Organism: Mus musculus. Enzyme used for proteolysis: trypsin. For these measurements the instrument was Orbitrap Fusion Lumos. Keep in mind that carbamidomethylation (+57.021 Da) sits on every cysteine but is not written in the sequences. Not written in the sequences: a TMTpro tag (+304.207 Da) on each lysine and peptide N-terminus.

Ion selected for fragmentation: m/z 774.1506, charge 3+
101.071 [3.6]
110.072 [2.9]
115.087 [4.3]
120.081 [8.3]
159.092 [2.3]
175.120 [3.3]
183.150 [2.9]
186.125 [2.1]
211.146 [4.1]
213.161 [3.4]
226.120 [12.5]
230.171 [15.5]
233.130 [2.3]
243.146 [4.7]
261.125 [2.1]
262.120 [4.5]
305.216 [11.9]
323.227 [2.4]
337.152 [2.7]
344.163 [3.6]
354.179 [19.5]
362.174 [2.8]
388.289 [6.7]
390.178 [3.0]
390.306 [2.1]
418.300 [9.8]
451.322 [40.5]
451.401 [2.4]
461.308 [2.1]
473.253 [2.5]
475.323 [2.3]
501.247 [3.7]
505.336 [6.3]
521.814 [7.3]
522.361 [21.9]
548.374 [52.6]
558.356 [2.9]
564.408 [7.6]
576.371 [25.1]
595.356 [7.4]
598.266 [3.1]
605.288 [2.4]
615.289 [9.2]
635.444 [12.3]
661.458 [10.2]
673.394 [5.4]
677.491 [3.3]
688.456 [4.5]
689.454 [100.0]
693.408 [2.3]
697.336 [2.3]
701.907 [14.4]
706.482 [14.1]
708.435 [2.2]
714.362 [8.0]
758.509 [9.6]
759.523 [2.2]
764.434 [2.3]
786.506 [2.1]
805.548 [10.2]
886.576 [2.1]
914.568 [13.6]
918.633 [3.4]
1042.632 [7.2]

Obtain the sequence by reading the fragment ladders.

The 3+ precursor ion, m/z 774.1506, has neutral mass 2319.430 Da.

For the y series, read from the C-terminus and start from water plus a proton (19.018):
y1 451.322: +432.304 = K(+304.21)
y2 522.361: +71.039 = A
y3 635.444: +113.083 = L/I
y4 706.482: +71.038 = A
y5 805.548: +99.066 = V
y6 918.633: +113.085 = L/I
Last y -> MH+ (whole peptide): 1401.80 = a stretch of undetermined residues

From a start of one proton (1.007), the b ions read from the N-terminal end:
b1 418.300: +417.293 = L/I with the terminal +304.21
b2 505.336: +87.036 = S
b3 576.371: +71.035 = A
b4 689.454: +113.083 = L/I
b5 786.506: +97.052 = P
b6 914.568: +128.062 = Q
b7 1042.632: +128.064 = Q

The complement of y 918.633 lies 360.18 from b 1042.632: a stretch of undetermined residues

What the steps support is LSALPQQ{360.18}LVALAK; they leave the rest open. Each L may be isoleucine.

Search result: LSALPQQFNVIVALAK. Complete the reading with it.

360.18: FNV, 360.180 by calculation
Total: 2319.418 Da calculated, 2319.430 Da from the precursor.

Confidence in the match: secure, 99%
Assignments:
- immonium Q, 101.071
- immonium F, 120.081
- internal-LP-CO, 183.150
- internal-LP, 211.146
- internal-VI, 213.161
- internal-PQ, 226.120
- internal-FN, 262.120
- whole tag, 305.216
- internal-PQQ, 354.179
- internal-QFN, 390.178
- a1, 390.306
- b1, 418.300
- y1, 451.322
- internal-PQQF, 501.247
- b2, 505.336
- y2, 522.361
- a3, 548.374
- b3-H2O, 558.356
- b3, 576.371
- internal-PQQFN, 615.289
- y3, 635.444
- a4, 661.458
- b4, 689.454
- y4, 706.482
- internal-PQQFNV, 714.362
- a5, 758.509
- b5, 786.506
- y5, 805.548
- a6, 886.576
- b6, 914.568
- y6, 918.633
- b7, 1042.632